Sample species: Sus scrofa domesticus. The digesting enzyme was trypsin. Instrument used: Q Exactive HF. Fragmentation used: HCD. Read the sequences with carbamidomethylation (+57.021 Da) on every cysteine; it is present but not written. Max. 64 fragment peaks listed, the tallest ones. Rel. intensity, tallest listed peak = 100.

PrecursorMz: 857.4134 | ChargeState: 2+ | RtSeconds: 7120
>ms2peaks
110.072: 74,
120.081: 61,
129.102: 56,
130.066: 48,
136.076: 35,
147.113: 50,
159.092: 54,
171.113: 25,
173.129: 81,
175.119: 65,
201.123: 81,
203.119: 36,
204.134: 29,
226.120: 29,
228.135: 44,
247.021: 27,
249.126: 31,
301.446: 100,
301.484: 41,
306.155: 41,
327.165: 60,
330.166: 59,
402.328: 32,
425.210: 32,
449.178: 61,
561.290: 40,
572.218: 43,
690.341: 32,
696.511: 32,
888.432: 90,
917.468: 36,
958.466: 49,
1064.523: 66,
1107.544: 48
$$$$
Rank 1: SLEFTFTPTEEDIGK [0.99]
Modifications: none; Matched intensity: 35%; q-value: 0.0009; Measured neutral mass: 1712.812 Da; Residues the ladder does not order: S1-L2, F4-T7, P8-E10, E11-I13
Assignments: imm. F (120.081) | y1-H2O (129.102) | y1 (147.113) | a2 (173.129) | b2 (201.123) | y2 (204.134) | b3 (330.166) | y5 (561.290) | int(PTEED) (572.218) | y8 (888.432)